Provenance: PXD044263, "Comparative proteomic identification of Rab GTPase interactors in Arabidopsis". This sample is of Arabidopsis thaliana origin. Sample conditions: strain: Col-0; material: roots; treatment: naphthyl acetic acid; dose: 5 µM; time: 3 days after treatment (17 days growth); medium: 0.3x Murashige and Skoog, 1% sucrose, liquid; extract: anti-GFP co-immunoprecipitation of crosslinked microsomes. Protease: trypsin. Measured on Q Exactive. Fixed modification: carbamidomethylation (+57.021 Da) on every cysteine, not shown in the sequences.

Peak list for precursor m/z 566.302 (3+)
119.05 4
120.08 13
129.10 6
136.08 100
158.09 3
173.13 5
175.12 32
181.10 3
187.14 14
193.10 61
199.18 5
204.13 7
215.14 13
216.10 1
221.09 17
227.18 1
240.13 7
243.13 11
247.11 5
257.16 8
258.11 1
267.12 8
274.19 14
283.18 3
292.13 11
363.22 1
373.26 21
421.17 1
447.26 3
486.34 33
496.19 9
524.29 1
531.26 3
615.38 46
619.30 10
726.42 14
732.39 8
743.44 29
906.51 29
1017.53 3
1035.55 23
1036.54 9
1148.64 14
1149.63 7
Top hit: GYAGSILEYQELVVR (prob. 99%)
PTMs: none
Molecular formula: C77H121N19O24
Theoretical neutral mass: 1695.8832 Da
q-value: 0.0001
Observed mass: 1695.884 Da
Residues whose order the peaks leave open: G1-Y2, G4-I6
Peaks accounted for: 136.08 [imm(Y)] | 158.09 [y_1-NH3] | 175.12 [y_1] | 193.10 [a_2] | 199.18 [internal IL-CO] | 215.14 [internal LE-CO] | 216.10 [internal AGS] | 221.09 [b_2] | 227.18 [internal IL] | 243.13 [internal LE] | 257.16 [y_2-NH3] | 258.11 [internal QE] | 274.19 [y_2] | 292.13 [b_3] | 363.22 [y_6-H2O^2] | 373.26 [y_3] | 486.34 [y_4] | 531.26 [b_6-H2O] | 615.38 [y_5] | 726.42 [y_6-NH3] | 743.44 [y_6] | 906.51 [y_7] | 1017.53 [y_8-H2O] | 1035.55 [y_8] | 1148.64 [y_9]